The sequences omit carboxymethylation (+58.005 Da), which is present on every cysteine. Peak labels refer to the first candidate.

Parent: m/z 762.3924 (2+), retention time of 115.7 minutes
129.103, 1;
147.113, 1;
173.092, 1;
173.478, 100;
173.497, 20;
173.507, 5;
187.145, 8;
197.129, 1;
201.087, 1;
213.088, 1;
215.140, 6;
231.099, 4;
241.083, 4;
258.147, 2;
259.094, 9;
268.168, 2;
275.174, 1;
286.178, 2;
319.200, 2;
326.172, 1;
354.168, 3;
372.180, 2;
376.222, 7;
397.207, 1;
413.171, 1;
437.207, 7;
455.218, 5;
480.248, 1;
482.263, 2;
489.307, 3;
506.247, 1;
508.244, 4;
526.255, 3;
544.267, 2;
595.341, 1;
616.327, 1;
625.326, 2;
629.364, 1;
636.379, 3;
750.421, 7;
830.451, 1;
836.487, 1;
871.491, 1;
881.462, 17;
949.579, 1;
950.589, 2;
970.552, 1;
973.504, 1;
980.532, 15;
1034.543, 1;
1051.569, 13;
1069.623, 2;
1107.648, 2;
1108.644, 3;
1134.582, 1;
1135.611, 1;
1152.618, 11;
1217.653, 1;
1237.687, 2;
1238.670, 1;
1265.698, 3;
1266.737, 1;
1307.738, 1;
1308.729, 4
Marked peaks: 147.113 [y1 +K], 275.174 [y2 +Q], 376.222 [y3 +T], 489.307 [y4 +L], 636.379 [y5 +F], 750.421 [y6 +N], 881.462 [y7 +M], 980.532 [y8 +V], 1051.569 [y9 +A], 1152.618 [y10 +T], 1265.698 [y11 +L], 259.094 [b2 +EE], 372.180 [b3 +L], 544.267 [b5 +TA], 129.103 [y1-H2O], 258.147 [y2-NH3], 1034.543 [y9-NH3], 241.083 [b2-H2O], 354.168 [b3-H2O], 455.218 [b4-H2O], 526.255 [b5-H2O], 625.326 [b6-H2O], 231.099 [a2], 268.168 [internal-LTA-H2O], 286.178 [internal-LTA], 506.247 [internal-MNFL]
Potential peptides:
#1 EELTAVMNFLTQK: 99%
Mods: none | Calculated monoisotopic mass: 1522.7701 Da | Mass error: +0.1 ppm | Bond coverage: 11 of 12 | Measured neutral mass: 1522.770 Da | Order taken from the database: none

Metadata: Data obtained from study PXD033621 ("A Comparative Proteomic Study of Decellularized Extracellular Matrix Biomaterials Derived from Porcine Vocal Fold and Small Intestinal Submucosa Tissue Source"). Sample source (organism): Sus scrofa. Experimental condition: material: vocal fold; treatment: decellularized. The proteins underwent trypsin digestion. These spectra were measured on Orbitrap Fusion.